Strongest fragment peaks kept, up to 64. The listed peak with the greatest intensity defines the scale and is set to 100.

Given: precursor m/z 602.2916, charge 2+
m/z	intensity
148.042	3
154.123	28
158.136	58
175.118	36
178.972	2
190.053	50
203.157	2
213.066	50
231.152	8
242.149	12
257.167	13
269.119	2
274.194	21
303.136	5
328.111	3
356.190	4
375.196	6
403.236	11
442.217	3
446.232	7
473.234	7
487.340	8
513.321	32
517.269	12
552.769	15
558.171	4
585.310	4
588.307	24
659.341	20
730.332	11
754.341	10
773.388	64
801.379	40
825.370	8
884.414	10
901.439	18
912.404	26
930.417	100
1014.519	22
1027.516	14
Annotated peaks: 175.118 = y1+ +R; 375.196 = y3+ +AE; 446.232 = y4+ +A; 517.269 = y5+ +A; 588.307 = y6+ +A; 659.341 = y7+ +A; 773.388 = y8+ +N; 901.439 = y9+ +Q; 1014.519 = y10+ +L; 190.053 = b1+ +(ac)-M(ox); 303.136 = b2+ +L; 884.414 = y9-NH3+; 442.217 = y9-H2O++; 356.190 = LQN internal
Possible sequences: {"(ac)-M(ox)LQNAAAAAER": 0.99}
Elemental formula: C48H82N16O18S | Explained intensity: 36% | From protein: Glycosyltransferase (CHLRE_07g332500v5, A0A2K3DK17) | Position in protein: 1-11 | Protein's organism: Chlamydomonas reinhardtii | Measured neutral mass: 1202.569 Da

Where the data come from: The sample was taken from Chlamydomonas reinhardtii. Digestion was done with trypsin. Source instrument: Q Exactive HF.